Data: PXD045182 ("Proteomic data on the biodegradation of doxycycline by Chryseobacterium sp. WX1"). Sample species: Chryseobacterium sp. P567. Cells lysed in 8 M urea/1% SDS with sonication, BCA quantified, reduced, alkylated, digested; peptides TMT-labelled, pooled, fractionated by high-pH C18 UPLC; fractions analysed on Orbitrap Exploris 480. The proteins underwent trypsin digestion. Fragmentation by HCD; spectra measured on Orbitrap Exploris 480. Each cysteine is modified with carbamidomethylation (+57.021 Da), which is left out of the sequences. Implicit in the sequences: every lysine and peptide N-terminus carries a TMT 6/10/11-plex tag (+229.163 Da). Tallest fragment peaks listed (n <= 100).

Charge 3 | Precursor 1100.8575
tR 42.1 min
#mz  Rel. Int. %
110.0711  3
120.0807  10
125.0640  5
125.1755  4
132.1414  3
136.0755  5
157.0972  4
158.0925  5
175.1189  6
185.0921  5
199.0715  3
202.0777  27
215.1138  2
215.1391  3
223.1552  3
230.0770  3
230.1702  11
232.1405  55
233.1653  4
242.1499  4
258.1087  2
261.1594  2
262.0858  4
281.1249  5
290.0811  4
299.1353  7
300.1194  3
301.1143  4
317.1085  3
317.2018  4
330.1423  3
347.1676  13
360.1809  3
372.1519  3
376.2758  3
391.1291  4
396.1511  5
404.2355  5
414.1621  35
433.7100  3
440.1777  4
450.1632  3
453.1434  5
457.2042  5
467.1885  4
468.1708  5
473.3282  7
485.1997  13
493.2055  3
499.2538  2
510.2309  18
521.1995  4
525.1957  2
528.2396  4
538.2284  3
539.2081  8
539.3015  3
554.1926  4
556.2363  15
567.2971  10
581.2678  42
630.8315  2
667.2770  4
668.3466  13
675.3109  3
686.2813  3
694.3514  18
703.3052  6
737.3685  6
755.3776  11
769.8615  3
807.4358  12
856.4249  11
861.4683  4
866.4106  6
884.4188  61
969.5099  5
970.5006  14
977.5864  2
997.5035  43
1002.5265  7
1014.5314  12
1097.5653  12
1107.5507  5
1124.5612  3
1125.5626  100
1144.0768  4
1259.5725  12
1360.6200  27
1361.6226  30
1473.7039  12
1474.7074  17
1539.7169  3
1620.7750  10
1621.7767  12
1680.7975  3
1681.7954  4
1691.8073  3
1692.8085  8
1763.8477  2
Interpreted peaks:
* 175.1189 = y1
* 232.1405 = y2
* 347.1676 = y3
* 510.2309 = y4
* 581.2678 = y5
* 694.3514 = y6
* 807.4358 = y7
* 970.5006 = y8
* 1259.5725 = y10
* 1360.6200 = y11
* 1473.7039 = y12
* 1620.7750 = y13
* 1691.8073 = y14
* 317.2018 = b1
* 404.2355 = b2
* 567.2971 = b3
* 668.3466 = b4
* 755.3776 = b5
* 884.4188 = b6
* 997.5035 = b7
* 1125.5626 = b8
* 1680.7975 = b14
* 158.0925 = y1-17
* 215.1138 = y2-17
* 330.1423 = y3-17
* 493.2055 = y4-17
* 866.4106 = b6-18
* 1107.5507 = b8-18
* 539.3015 = a3
* 856.4249 = a6
* 969.5099 = a7
* 1097.5653 = a8
* 157.0972 = int PS-28
* 185.0921 = int PS
* 215.1391 = int IT
* 230.0770 = int ND
* 233.1653 = int FI-28
* 242.1499 = int LQ
* 258.1087 = int DAA
* 261.1594 = int FI
* 262.0858 = int TC
* 281.1249 = int PSN-18
* 290.0811 = int CE
* 299.1353 = int PSN
* 301.1143 = int NDA
* 317.1085 = int SND
* 372.1519 = int NDAA
* 391.1291 = int TCE
* 414.1621 = int PSND
* 453.1434 = int CEY
* 485.1997 = int PSNDA
* 554.1926 = int TCEY
* 556.2363 = int PSNDAA
* 120.0807 = F immonium
* 136.0755 = Y immonium
* 230.1702 = tag ion
* 1361.6226 = y11 13C
* 1474.7074 = y12 13C
* 1621.7767 = y13 13C
* 1681.7954 = b14 13C
Best hit: SSYTSELQPSNDAAFITCEYLIAYDGR (prob. 99%)
Theoretical neutral mass: 3299.5495 Da | Precursor mass error: +0.3 ppm | Intensity explained: 80% | Bond coverage: 21 of 26 | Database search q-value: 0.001 | Protein match: LUD domain-containing protein (EU348_17700, A0A411DRC5) | Position in protein: 91-117 | Measured neutral mass: 3299.551 Da